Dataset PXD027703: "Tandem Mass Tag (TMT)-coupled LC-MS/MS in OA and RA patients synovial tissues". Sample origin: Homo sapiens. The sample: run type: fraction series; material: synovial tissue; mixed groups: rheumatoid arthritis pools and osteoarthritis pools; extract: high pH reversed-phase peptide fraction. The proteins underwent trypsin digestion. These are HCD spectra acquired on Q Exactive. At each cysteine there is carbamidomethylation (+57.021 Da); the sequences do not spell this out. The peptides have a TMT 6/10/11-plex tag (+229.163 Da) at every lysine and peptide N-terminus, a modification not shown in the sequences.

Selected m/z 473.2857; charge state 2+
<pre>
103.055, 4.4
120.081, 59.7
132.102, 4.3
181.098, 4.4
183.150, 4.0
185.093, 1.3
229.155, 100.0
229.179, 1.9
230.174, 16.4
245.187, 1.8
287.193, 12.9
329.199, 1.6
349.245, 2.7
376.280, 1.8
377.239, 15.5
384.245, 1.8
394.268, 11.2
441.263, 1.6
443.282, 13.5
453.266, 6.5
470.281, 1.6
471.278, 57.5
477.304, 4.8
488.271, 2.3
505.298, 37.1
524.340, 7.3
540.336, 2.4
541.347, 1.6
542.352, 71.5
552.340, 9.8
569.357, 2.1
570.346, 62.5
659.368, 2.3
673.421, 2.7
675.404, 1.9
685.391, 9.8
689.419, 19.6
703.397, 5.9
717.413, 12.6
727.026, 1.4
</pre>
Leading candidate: GPSVFPL
Confidence in the match: confident, 99%
Mods: only the fixed ones
Calculated mass: 944.5534 Da
Explained intensity: 74%
Bonds covered: 6 of 6
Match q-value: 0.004
Precursor neutral mass: 944.557 Da
Residues the ladder does not order: none
Fragment matches:
229.155 → y2
542.352 → a4
570.346 → b4
120.081 → imm(F)
471.278 → b3
689.419 → a5
443.282 → a3
287.193 → b1
717.413 → b5
552.340 → b4-H2O
453.266 → b3-H2O
132.102 → y1
384.245 → b2
185.093 → int(PS)